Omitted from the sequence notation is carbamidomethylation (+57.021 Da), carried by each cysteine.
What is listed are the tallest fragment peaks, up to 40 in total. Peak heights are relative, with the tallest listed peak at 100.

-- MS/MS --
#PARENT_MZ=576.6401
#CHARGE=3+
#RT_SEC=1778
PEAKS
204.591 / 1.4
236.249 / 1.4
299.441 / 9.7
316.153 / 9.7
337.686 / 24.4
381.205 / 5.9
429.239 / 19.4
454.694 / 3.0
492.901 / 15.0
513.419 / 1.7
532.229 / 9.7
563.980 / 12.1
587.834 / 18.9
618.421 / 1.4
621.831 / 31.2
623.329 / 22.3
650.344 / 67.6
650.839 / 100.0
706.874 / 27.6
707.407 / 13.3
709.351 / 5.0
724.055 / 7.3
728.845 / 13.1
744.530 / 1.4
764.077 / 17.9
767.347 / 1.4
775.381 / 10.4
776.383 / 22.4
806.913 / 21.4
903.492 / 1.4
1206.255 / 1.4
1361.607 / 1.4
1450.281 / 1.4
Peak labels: y7 = 775.381; y8 = 903.492; y11 2+ = 621.831; y12 2+ = 650.344; y13 2+ = 706.874; b3 = 316.153; b4 = 429.239
Candidates:
1. DSLLGPEIKPVDAMSR (good, 90%)
Mods: none; Elemental formula: C74H126N20O25S; Mass error: +3.5 ppm; Share of listed intensity explained: 33%; Observed mass: 1726.898 Da; Residues the ladder does not order: D1-L3, P6-I8, P10-R16

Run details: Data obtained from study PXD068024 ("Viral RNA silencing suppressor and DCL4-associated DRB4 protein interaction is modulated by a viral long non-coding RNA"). Material from Nicotiana benthamiana was analysed. Sample conditions: material: leaf; treatment: TurboID-EYFP-p14 (bait); extract: streptavidin enrichment of biotinylated proteins; dose: 200 µM biotin; time: 40 h post-infiltration plus 6 h biotin; method: timsTOF Pro 2, DDA. The enzyme used for digestion was trypsin.